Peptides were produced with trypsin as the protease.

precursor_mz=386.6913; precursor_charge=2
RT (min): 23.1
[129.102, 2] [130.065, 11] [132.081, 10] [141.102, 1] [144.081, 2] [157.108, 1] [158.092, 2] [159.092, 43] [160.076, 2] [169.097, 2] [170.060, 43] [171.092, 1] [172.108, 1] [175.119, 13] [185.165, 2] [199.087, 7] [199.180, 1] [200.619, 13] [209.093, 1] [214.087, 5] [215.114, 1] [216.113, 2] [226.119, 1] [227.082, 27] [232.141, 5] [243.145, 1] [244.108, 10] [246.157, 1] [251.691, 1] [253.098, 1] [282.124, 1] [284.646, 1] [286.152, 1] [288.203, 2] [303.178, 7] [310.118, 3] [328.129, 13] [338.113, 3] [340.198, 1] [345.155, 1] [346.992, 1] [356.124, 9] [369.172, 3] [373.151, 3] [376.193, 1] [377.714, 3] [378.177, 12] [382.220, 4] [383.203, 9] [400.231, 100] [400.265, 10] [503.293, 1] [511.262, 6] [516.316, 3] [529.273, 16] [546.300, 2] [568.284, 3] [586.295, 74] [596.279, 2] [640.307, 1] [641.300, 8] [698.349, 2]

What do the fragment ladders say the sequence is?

Precursor (2+) at m/z 386.6913: neutral mass 771.368 Da.

y series (read from the C-terminus; start 19.018, water plus a proton):
y1 175.119: +156.101 = R
y2 232.141: +57.022 = G
y3 303.178: +71.037 = A
y4 400.231: +97.053 = P
y5 529.273: +129.042 = E
y6 586.295: +57.022 = G
From the final y ion to the whole peptide (MH+): 186.08 = W

b fragments, read from the N-terminus, starting with one proton (1.007):
b2 244.108: +243.101 = possibly D + Q, or E + N, or G + W (order not shown)
b3 373.151: +129.043 = E

The spectrum matches WGEPAGR, whose calculated mass is 771.366 Da.

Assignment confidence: 0.99
Peak assignments:
| m/z | ion |
|---|---|
| 141.10 | internal PA-CO |
| 157.11 | y(1)-H2O |
| 158.09 | y(1)-NH3 |
| 159.09 | Imm-W |
| 169.10 | internal PA |
| 175.12 | y(1) |
| 200.62 | y(4) 2+ |
| 215.11 | y(2)-NH3 |
| 216.11 | a(2) |
| 226.12 | internal PAG |
| 232.14 | y(2) |
| 244.11 | b(2) |
| 284.65 | y(6)-H2O 2+ |
| 286.15 | y(3)-NH3 |
| 303.18 | y(3) |
| 345.16 | a(3) |
| 373.15 | b(3) |
| 378.18 | parent-NH3 2+ |
| 382.22 | y(4)-H2O |
| 383.20 | y(4)-NH3 |
| 400.23 | y(4) |
| 511.26 | y(5)-H2O |
| 529.27 | y(5) |
| 568.28 | y(6)-H2O |
| 586.30 | y(6) |